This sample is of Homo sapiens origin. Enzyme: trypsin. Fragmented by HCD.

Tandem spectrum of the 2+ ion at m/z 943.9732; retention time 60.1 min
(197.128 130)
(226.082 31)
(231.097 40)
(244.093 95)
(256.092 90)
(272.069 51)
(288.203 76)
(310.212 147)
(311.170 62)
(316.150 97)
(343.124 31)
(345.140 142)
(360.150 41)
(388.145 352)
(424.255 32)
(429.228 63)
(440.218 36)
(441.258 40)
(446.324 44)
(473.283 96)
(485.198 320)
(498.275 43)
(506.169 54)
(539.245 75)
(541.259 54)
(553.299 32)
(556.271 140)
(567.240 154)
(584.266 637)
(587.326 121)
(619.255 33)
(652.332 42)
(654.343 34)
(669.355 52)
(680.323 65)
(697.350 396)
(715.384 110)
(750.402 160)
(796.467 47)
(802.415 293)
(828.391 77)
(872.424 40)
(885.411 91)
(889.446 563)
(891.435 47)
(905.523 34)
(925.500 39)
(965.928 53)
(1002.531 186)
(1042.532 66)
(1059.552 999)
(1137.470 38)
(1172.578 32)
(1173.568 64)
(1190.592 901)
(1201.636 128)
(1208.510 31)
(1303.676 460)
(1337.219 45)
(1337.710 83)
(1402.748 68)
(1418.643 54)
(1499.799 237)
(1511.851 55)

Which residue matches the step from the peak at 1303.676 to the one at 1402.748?
Gap 99.072: valine (V), residue mass 99.068.

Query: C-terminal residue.
It is arginine (R).

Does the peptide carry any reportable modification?
Yes. Present: carbamylation on the N-terminus.

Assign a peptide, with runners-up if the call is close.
{"[Carbamyl]-TENPVIMGLSSQNGQLR": "99%"}

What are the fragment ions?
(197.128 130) [int. PV]
(226.082 31) [int. EN-H2O]
(231.097 40) [unassigned]
(244.093 95) [int. EN]
(256.092 90) [b2-H2O]
(272.069 51) [unassigned]
(288.203 76) [y2]
(310.212 147) [int. PVI]
(311.170 62) [int. NPV]
(316.150 97) [unassigned]
(343.124 31) [unassigned]
(345.140 142) [unassigned]
(360.150 41) [a3]
(388.145 352) [b3]
(424.255 32) [int. NPVI]
(429.228 63) [unassigned]
(440.218 36) [unassigned]
(441.258 40) [unassigned]
(446.324 44) [unassigned]
(473.283 96) [y4]
(485.198 320) [b4]
(498.275 43) [int. PVIMG]
(506.169 54) [unassigned]
(539.245 75) [unassigned]
(541.259 54) [unassigned]
(553.299 32) [unassigned]
(556.271 140) [a5]
(567.240 154) [b5-NH3]
(584.266 637) [b5]
(587.326 121) [y5]
(619.255 33) [unassigned]
(652.332 42) [unassigned]
(654.343 34) [unassigned]
(669.355 52) [a6]
(680.323 65) [b6-NH3]
(697.350 396) [b6]
(715.384 110) [y6]
(750.402 160) [y14²⁺]
(796.467 47) [unassigned]
(802.415 293) [y7]
(828.391 77) [b7]
(872.424 40) [y8-NH3]
(885.411 91) [b8]
(889.446 563) [y8]
(891.435 47) [unassigned]
(905.523 34) [unassigned]
(925.500 39) [unassigned]
(965.928 53) [unassigned]
(1002.531 186) [y9]
(1042.532 66) [y10-NH3]
(1059.552 999) [y10]
(1137.470 38) [unassigned]
(1172.578 32) [unassigned]
(1173.568 64) [y11-NH3]
(1190.592 901) [y11]
(1201.636 128) [unassigned]
(1208.510 31) [unassigned]
(1303.676 460) [y12]
(1337.219 45) [unassigned]
(1337.710 83) [unassigned]
(1402.748 68) [y13]
(1418.643 54) [unassigned]
(1499.799 237) [y14]
(1511.851 55) [unassigned]

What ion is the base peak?
The ion y10 accounts for m/z 1059.552: the last 10 residues (GLSSQNGQLR), charge 1+.

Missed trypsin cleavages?
Zero.

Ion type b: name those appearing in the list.
b3, b4, b5, b6, b7 and b8.

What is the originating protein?
Probable ATP-dependent RNA helicase DDX6 (DDX6, P26196), residues 6 to 22.